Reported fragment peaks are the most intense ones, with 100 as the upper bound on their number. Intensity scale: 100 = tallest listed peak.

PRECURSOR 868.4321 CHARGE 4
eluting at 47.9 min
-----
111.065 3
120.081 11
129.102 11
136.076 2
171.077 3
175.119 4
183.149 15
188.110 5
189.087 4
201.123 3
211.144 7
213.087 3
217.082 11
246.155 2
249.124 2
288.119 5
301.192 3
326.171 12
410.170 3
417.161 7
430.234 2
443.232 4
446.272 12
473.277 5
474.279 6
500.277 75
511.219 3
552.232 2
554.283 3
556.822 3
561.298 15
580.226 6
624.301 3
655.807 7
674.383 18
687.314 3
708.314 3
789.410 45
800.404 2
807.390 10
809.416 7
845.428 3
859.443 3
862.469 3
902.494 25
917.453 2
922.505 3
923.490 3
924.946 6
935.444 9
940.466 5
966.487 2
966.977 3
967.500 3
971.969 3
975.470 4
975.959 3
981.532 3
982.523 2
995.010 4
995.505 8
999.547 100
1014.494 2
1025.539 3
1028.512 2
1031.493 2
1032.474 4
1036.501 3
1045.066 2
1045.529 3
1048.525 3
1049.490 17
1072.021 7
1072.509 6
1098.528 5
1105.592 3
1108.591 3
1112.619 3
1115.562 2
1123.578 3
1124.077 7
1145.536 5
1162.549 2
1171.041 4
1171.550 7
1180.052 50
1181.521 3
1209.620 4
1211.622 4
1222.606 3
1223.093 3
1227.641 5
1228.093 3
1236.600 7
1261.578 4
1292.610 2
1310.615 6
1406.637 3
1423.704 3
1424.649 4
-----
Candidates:
1. TDAEYKVQNPDGTMGKITFFDIPLDLDSIAR (almost certain)
Calculated monoisotopic mass: 3469.7075 Da; Mass error: -2.4 ppm; Intensity explained: 73%; Backbone bonds with an ion: 20 of 30; Protein: NADH dehydrogenase (Quinone) (Amuc_1612, B2ULY8); Location: 308-338; Taxon: Akkermansia muciniphila; Measured neutral mass: 3469.699 Da; Residues whose order the peaks leave open: T1-D2, P10-D11, G12-I17, F19-D21, S28-I29
Fragment ions: imm. F 120.081, imm. Y 136.076, y1+ 175.119, internal IP-CO 183.149, a2+ 189.087, internal SI 201.123, internal IP 211.144, internal PD 213.087, b2+ 217.082, y2+ 246.155, internal TF 249.124, b3+ 288.119, internal DIP 326.171, internal FFD 410.170, b4+ 417.161, y8-NH3++ 443.232, y4+ 446.272, y9++ 500.277, internal TFFD 511.219, a5+ 552.232, internal PLDLD 554.283, y10++ 556.822, y5+ 561.298, b5+ 580.226, y6+ 674.383, b6+ 708.314, y7+ 789.410, b7+ 807.390, y8+ 902.494, b17++ 924.946, b8+ 935.444, b18++ 975.470, y9-H2O+ 981.532, y9-NH3+ 982.523, y9+ 999.547, b9-NH3+ 1032.474, b9+ 1049.490, y20++ 1105.592, y10+ 1112.619, b21-H2O++ 1171.041, b21-H2O++ iso1 1171.550, b21++ 1180.052, y22++ 1211.622, b22++ 1236.600, b11+ 1261.578

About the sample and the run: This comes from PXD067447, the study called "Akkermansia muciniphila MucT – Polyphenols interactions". In terms of species, the sample is from Akkermansia muciniphila ATCC BAA-835. Conditions of this sample: strain: MucT (ATCC BAA-835); material: cells; medium: basal medium; treatment: vehicle control; time: 12 h. Proteolytic enzyme: trypsin. For these measurements the instrument was Orbitrap Exploris 480 and fragmentation was done by HCD.